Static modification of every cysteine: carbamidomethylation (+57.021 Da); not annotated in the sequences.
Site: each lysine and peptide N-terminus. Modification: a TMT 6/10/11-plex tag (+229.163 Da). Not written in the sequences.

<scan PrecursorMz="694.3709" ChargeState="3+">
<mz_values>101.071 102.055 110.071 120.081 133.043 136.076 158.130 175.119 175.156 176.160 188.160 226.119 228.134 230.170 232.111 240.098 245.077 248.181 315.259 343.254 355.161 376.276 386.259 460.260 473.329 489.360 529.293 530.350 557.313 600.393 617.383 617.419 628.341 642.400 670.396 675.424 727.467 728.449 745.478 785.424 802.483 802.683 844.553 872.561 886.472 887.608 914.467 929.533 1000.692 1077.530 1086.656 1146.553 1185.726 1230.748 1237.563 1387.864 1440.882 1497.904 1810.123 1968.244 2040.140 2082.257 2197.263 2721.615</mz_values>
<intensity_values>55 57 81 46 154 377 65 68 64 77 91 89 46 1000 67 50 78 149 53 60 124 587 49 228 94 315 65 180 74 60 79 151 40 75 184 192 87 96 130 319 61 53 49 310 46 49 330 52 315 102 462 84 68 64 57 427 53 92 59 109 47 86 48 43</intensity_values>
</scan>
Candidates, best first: {"TEPIDEYCVQQLK": "almost certain, 99%"}
Mods: only the fixed ones
Molecular formula: C86[13C]8H151N19[15N]2O29S
Mass error: -0.4 ppm
Matched intensity: 51%
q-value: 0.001
Cleavage: one end was not made by the enzyme
Annotation: y1 (376.276) | y2 (489.360) | y3 (617.419) | y4 (745.478) | y5 (844.553) | b2 (460.260) | b3 (557.313) | b4 (670.396) | b5 (785.424) | b6 (914.467) | b7 (1077.530) | b8 (1237.563) | y3-NH3 (600.393) | y4-H2O (727.467) | y4-NH3 (728.449) | a4 (642.400) | a6 (886.472) | Q immonium (101.071) | E immonium (102.055) | C(cam) immonium (133.043) | Y immonium (136.076) | intact tag (230.170)

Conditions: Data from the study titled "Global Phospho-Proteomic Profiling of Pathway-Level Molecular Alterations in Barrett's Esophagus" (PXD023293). This one is from Homo sapiens. The sample: material: esophageal biopsy; multiplexed: Barrett's esophagus, paired adjacent normal and non-Barrett's control biopsies. Proteins were cut into peptides with trypsin. Data acquired on Q Exactive HF-X. Multiply charged fragments may be listed at their singly charged m/z, since the data were charge-deconvoluted.